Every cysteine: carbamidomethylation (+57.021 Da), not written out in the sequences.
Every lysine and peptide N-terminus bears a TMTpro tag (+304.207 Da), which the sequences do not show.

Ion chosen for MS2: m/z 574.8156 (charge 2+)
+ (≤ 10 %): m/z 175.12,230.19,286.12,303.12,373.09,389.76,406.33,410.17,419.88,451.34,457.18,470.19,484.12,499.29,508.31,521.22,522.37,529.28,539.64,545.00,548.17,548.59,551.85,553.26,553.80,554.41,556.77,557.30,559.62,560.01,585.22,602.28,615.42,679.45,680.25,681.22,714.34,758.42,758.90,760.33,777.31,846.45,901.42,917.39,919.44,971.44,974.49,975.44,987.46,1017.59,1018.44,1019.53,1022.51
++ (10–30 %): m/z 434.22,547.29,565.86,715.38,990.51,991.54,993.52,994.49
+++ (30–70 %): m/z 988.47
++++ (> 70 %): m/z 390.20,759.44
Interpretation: ELPDSQR
Estimated probability: 98%
Next best: none in contention
Modified residues: only the fixed ones | Molecular formula: C42[13C]7H82N12[15N]2O17 | Bonds covered: 5 of 6 | Source protein: histidine kinase (KY5_1430c, A0A291Q4I7) | Location: 132-138
Ions assigned:
y1: 175.12
y3: 390.20
y5: 602.28
y6: 715.38
b4: 759.44
b5: 846.45
b6: 974.49

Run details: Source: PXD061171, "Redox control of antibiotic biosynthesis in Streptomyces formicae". Sample species: Streptomyces formicae. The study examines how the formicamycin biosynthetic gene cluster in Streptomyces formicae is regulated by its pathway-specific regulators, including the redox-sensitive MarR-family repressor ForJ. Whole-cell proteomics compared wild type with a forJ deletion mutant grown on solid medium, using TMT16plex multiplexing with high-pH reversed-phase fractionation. The sample: material: whole-cell biomass; medium: SFM agar; time: 5 days growth. Proteolysis: trypsin. Fragment spectra were generated by CID and measured on Orbitrap Eclipse.